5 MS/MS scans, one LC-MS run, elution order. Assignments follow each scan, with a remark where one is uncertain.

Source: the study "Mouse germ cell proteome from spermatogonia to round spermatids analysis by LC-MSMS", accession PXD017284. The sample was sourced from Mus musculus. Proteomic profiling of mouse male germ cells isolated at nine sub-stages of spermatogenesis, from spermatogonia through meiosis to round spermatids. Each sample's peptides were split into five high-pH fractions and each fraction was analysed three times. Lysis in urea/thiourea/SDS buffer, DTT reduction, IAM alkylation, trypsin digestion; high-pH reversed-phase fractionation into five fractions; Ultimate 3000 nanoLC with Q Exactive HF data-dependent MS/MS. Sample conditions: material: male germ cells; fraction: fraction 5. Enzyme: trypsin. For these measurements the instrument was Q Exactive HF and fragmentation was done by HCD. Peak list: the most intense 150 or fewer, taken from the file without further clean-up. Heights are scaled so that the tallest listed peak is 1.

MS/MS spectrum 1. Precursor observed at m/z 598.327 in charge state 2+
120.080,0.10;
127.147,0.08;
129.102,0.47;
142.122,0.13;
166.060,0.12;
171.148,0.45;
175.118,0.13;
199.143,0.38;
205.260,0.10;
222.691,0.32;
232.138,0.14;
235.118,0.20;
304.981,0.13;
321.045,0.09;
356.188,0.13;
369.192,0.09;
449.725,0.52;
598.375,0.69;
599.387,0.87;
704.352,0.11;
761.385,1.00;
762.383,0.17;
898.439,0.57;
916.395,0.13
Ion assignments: 171.15 a2; 175.12 y1; 199.14 b2; 449.73 y9++; 761.39 y8; 762.38 y8 isotope; 898.44 y9
Suggested sequence: VVVHGNLTGGSR (0.90)
Explained intensity: 45%

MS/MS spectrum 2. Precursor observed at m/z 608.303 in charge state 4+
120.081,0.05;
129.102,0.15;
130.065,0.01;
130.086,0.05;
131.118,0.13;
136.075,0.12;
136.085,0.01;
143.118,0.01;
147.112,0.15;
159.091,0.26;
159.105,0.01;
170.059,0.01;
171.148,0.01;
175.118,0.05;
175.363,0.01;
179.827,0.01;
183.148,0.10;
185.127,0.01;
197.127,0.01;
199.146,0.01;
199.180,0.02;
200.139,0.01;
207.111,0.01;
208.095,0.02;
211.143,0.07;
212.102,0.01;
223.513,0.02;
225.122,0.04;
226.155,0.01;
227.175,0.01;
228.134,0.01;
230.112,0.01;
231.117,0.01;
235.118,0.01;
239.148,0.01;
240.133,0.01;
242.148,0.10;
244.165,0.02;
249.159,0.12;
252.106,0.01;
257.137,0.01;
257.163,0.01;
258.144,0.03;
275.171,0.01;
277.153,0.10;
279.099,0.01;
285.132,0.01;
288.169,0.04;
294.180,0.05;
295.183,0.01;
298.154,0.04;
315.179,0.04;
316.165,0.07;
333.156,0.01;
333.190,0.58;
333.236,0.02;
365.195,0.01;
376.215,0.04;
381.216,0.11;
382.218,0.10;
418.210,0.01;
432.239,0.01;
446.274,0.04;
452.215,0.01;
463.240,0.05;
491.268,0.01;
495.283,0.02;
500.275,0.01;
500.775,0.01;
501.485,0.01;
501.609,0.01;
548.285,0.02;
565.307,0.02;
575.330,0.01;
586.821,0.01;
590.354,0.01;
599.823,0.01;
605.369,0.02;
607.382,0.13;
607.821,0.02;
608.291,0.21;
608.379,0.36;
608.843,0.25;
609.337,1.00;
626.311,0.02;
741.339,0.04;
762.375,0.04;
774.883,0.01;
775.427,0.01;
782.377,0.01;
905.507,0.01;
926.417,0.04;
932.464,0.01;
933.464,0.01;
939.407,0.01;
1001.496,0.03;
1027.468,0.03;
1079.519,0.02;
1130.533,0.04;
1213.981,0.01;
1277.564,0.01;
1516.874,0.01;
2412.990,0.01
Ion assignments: 129.10 y1-H2O; 130.09 y1-NH3; 136.08 imm(Y); 147.11 y1; 225.12 b2-NH3; 242.15 b2; 258.14 y2-NH3; 275.17 y2; 376.22 y3; 626.31 y5; 741.34 y6; 926.42 y8; 1027.47 y9; 1277.56 y11
Suggested sequence: LQPLLNHLSHSYTGQDYSTQK (0.90)
Explained intensity: 15%

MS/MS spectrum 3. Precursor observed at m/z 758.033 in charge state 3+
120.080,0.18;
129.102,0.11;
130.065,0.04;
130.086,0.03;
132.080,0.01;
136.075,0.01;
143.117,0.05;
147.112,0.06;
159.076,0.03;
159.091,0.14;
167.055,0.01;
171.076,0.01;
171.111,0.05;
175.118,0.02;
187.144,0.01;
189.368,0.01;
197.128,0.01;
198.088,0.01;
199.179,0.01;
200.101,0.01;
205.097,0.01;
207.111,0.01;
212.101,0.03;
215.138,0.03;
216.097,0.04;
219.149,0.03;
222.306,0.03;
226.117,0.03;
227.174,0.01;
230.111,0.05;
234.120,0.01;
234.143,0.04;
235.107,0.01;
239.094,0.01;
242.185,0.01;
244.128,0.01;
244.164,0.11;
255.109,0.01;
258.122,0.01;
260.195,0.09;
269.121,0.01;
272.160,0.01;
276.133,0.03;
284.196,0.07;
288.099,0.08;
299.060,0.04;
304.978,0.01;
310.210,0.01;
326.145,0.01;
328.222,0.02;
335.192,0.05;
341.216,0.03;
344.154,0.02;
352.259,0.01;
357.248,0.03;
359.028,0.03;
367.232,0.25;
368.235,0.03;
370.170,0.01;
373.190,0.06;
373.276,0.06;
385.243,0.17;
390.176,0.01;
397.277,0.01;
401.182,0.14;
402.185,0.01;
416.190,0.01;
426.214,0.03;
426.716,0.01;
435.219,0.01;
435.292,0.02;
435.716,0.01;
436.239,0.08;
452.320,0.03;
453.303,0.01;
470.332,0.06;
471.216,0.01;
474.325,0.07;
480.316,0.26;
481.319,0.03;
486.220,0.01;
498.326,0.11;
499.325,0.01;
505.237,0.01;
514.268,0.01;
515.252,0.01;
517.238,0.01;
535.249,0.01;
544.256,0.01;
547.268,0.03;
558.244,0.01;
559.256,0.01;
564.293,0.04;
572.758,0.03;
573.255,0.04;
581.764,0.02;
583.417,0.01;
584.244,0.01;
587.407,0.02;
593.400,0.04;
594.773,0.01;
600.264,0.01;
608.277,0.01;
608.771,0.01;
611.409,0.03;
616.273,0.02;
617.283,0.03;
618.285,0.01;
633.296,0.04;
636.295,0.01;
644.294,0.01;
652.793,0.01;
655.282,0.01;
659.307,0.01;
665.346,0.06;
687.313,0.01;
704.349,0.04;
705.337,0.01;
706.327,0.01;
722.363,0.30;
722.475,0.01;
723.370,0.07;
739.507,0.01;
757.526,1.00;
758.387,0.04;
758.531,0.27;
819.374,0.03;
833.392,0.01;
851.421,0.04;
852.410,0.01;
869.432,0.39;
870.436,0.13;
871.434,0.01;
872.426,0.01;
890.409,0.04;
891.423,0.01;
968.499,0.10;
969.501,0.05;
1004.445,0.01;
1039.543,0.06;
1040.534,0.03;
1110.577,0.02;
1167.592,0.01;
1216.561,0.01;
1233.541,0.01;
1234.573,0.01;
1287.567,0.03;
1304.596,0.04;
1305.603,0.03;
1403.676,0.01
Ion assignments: 120.08 imm(F); 129.10 y1-H2O; 130.09 y1-NH3; 143.12 internal-AV-CO; 147.11 y1; 159.08 internal-TG; 159.09 imm(W); 171.08 b3-NH3++; 171.11 internal-AV; 198.09 internal-NT-H2O; 200.10 internal-GAA; 205.10 internal-FG; 212.10 internal-TQ-H2O; 216.10 internal-NT; 226.12 b2-H2O; 230.11 internal-TQ; 234.14 y2; 244.13 b2; 258.12 internal-WA; 276.13 internal-FQ; 335.19 y3; 344.15 internal-ANTG; 390.18 internal-NFQ; 401.18 b6-H2O++; 426.21 y8-H2O++; 426.72 y8-H2O++ isotope; 435.22 y8++; 436.24 y4; 505.24 b4; 547.27 y5-NH3; 564.29 y5; 572.76 b10-H2O++; 573.26 b10-NH3++; 581.76 b10++; 608.28 b11-H2O++; 608.77 b11-NH3++; 616.27 b5-NH3; 617.28 b11++; 633.30 b5; 644.29 b12-NH3++; 665.35 y6; 704.35 y7-H2O; 705.34 y7-NH3; 722.36 y7; 723.37 y7 isotope; 819.37 b6; 851.42 y8-H2O; 852.41 y8-NH3; 869.43 y8; 870.44 y8 isotope; 871.43 y8 2nd isotope; 890.41 b7; 968.50 y9; 969.50 y9 isotope; 1004.45 b8; 1039.54 y10; 1110.58 y11; 1167.59 y12; 1287.57 b12-NH3; 1304.60 b12; 1305.60 b12 isotope; 1403.68 b13
Suggested sequence: DKNFQWANTGAAVFGTQTTSK (0.99)
Explained intensity: 45%

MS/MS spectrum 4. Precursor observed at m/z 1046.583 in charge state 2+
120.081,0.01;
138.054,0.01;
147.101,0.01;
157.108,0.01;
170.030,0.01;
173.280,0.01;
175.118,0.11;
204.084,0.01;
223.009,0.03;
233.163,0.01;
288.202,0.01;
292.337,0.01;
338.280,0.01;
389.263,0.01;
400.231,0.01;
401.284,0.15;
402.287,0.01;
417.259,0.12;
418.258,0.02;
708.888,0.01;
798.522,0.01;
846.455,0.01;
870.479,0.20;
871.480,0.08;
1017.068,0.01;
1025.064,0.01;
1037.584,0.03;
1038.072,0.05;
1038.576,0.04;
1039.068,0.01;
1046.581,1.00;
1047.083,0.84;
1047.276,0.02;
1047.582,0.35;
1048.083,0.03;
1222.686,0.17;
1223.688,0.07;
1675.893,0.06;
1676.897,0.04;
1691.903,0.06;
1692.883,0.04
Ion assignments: 120.08 imm(F); 157.11 y1-H2O; 175.12 y1; 233.16 a2; 288.20 y2; 389.26 a3; 400.23 b3-NH3; 401.28 y3; 402.29 y3 isotope; 417.26 b3; 418.26 b3 isotope; 846.46 b16++; 870.48 b8; 871.48 b8 isotope; 1037.58 prec-H2O++; 1038.07 prec-NH3++; 1038.58 prec-NH3++ isotope; 1046.58 prec++; 1047.08 prec++ isotope; 1047.58 prec++ 2nd isotope; 1048.08 prec++ 3rd isotope; 1222.69 y11; 1223.69 y11 isotope; 1675.89 y16; 1676.90 y16 isotope
Suggested sequence: LFRPVAADGQLHTLGDLLR (0.90)
Explained intensity: 93%

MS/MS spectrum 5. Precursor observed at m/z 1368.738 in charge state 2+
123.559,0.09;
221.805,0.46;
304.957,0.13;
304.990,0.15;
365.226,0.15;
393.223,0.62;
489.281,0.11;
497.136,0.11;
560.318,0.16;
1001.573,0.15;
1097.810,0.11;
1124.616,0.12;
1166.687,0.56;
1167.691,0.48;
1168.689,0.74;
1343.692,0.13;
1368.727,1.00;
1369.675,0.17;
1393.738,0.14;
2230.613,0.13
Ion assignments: 365.23 a4; 393.22 b4; 489.28 y4; 560.32 y5; 1124.62 b23++; 1343.69 y13
Suggested sequence: AALHPPALAILSHTPDGATQTIAWVGK (0.60); or another sequence or form (0.40)